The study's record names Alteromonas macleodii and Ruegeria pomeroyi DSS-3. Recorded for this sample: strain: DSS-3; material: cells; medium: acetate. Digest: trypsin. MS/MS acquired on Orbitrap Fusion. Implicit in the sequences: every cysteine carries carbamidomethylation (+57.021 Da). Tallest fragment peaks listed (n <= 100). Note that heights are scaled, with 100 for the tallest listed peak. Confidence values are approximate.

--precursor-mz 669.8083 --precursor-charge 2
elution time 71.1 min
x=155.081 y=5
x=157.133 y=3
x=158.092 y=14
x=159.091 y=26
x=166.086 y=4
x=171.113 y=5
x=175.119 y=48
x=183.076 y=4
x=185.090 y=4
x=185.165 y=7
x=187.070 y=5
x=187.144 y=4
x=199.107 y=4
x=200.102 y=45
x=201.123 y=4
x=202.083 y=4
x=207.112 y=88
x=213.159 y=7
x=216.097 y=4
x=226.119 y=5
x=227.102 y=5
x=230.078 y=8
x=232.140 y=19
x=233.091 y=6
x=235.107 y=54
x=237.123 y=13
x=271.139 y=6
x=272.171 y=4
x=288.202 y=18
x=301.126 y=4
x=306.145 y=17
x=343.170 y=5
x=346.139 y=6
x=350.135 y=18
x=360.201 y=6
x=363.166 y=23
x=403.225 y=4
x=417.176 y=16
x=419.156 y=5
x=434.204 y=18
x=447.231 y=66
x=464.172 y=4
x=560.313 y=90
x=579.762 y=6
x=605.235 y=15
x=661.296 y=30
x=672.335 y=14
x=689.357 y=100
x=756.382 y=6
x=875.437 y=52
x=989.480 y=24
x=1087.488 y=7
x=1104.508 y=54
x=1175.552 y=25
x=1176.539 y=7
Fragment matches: 175.119: y1 +R; 232.140: y2 +G; 360.201: y3 +Q; 447.231: y4 +S; 560.313: y5 +L; 689.357: y6 +E; 875.437: y7 +W; 989.480: y8 +N; 1104.508: y9 +D; 1175.552: y10 +A; 235.107: b2 +YA; 350.135: b3 +D; 158.092: y1-17; 343.170: y3-17; 672.335: y6-17; 1087.488: y9-17; 579.762: y10-17(2+); 207.112: a2; 661.296: p-17(2+); 187.070: internal-AD; 201.123: internal-LS; 202.083: internal-DN-28; 216.097: internal-SQ; 230.078: internal-DN; 159.091: W immonium
Call: YADNWELSQGR (99%)
Modified residues: none
Formula: C58H83N17O20
Monoisotopic mass: 1337.6000 Da
Matched intensity: 74%
Bond coverage: 10 of 10
Protein's organism: Ruegeria pomeroyi
Order taken from the database: none